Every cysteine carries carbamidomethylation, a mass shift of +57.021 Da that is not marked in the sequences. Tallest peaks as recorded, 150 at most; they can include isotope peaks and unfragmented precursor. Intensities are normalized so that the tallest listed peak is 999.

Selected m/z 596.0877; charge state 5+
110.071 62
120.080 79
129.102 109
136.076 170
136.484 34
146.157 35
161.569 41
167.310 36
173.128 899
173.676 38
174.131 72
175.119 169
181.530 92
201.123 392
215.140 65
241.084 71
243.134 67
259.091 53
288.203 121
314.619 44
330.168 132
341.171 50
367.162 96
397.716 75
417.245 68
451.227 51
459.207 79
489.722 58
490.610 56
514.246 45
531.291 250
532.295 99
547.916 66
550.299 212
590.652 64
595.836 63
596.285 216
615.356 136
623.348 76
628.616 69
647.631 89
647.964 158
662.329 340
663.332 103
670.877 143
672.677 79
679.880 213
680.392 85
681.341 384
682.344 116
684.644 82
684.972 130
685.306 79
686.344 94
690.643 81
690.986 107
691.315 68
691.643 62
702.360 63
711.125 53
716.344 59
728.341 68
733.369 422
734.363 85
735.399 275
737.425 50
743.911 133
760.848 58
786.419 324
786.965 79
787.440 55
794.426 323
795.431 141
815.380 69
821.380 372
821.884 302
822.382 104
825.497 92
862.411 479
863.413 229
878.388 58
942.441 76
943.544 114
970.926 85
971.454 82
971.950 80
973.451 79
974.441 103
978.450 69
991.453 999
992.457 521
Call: HEIAVMLLEGGANPDAKDHYEATAMHR (99%)
PTMs: none
Precursor error: +0.1 ppm
Share of listed intensity explained: 28%
Bond coverage: 14 of 26
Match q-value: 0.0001
Protein: 26S proteasome non-ATPase regulatory subunit 10 (PSMD10, O75832)
Residues: 119-145
Neutral mass: 2975.402 Da
Order not shown by the fragments: H1-A4, G11-A12, P14-H19, A22-T23, A24-H26
Identified fragments:
H immonium	110.071
Y immonium	136.076
y1	175.119
b6++	341.171
b7++	397.716
b4	451.227
y8++	489.722
y4	514.246
y14+++	547.916
b5	550.299
y17+++	628.616
y18+++	647.631
y18+++ iso1	647.964
b6	681.341
b6 iso1	682.344
y6	686.344
y19+++	690.643
y20+++	728.341
b7	794.426
b7 iso1	795.431
y7	815.380
y14++	821.380
y14++ iso1	821.884
y14++ iso2	822.382
y15++	878.388
y17++	942.441
y18++	970.926
y8	978.450
Apparently also in the isolation window: SIEEAMNEIR (2+), giving b2 201.123, y2 288.203, b3 330.168, y3 417.245, b4 459.207, y4 531.291, y5 662.329, y6 733.369, y7 862.411, y8 991.453

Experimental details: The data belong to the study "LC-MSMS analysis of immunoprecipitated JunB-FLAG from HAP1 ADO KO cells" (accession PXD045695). The sample material stems from Homo sapiens. The sample: strain: HAP1; material: cells; genotype: ADO knockout, transfected with JUNB-FLAG plasmid; health: chronic myelogenous leukemia derived cell line; treatment: non-targeting control siRNA; dose: 25 nM siRNA; medium: IMDM; extract: JUNB-FLAG immunoprecipitation (Flag-Trap), Arg-C digest. MS/MS on Orbitrap Eclipse, fragmentation by HCD.